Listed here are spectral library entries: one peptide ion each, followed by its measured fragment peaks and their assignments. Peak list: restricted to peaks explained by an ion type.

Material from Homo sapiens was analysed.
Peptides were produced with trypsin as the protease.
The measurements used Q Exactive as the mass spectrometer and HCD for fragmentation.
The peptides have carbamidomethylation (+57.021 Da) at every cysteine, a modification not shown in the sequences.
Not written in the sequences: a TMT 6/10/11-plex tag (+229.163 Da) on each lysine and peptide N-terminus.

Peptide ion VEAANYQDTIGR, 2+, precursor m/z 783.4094
1) mz:136.076 int:22 immonium Y
2) mz:158.092 int:7 y(1)-NH3+
3) mz:175.119 int:28 y(1)+
4) mz:215.114 int:7 y(2)-NH3+
5) mz:230.170 int:100 intact tag
6) mz:232.140 int:12 y(2)+
7) mz:244.092 int:3 internal QD
8) mz:292.130 int:4 internal YQ
9) mz:301.243 int:29 a(1)+
10) mz:329.239 int:39 b(1)+
11) mz:345.224 int:6 y(3)+
12) mz:407.155 int:4 internal YQD
13) mz:428.260 int:4 y(4)-H2O+
14) mz:430.286 int:7 a(2)+
15) mz:446.272 int:68 y(4)+
16) mz:458.281 int:42 b(2)+
17) mz:501.324 int:6 a(3)+
18) mz:529.319 int:33 b(3)+
19) mz:561.301 int:6 y(5)+
20) mz:600.354 int:30 b(4)+
21) mz:686.405 int:5 a(5)+
22) mz:689.359 int:4 y(6)+
23) mz:714.398 int:51 b(5)+
24) mz:877.462 int:16 b(6)+
25) mz:1037.504 int:14 y(9)+
26) mz:1108.539 int:20 y(10)+
27) mz:1120.544 int:14 b(8)+
28) mz:1219.575 int:5 y(11)-H2O+
29) mz:1221.598 int:5 b(9)+
30) mz:1237.582 int:38 y(11)+
How sure: 0.99

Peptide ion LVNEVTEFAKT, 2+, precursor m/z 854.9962
1) mz:120.081 int:9 immonium F
2) mz:230.170 int:100 intact tag
3) mz:244.092 int:6 internal NE
4) mz:315.259 int:24 a(1)+
5) mz:343.161 int:5 internal VNE
6) mz:343.254 int:46 b(1)+
7) mz:414.328 int:5 a(2)+
8) mz:442.323 int:24 b(2)+
9) mz:477.323 int:15 y(2)+
10) mz:548.360 int:11 y(3)+
11) mz:556.366 int:13 b(3)+
12) mz:657.414 int:12 a(4)+
13) mz:685.408 int:34 b(4)+
14) mz:695.429 int:17 y(4)+
15) mz:784.477 int:14 b(5)+
16) mz:795.470 int:10 b(10)++
17) mz:806.462 int:5 y(5)-H2O+
18) mz:824.473 int:8 y(5)+
19) mz:845.995 int:6 p-H2O++
20) mz:846.486 int:6 p-NH3++
21) mz:885.523 int:5 b(6)+
22) mz:925.519 int:14 y(6)+
23) mz:996.559 int:2 b(7)-H2O+
24) mz:1014.567 int:18 b(7)+
25) mz:1024.583 int:5 y(7)+
26) mz:1133.637 int:5 a(8)+
27) mz:1153.625 int:5 y(8)+
28) mz:1161.635 int:9 b(8)+
29) mz:1232.670 int:12 b(9)+
30) mz:1267.666 int:13 y(9)+
31) mz:1366.744 int:10 y(10)+
How sure: 0.99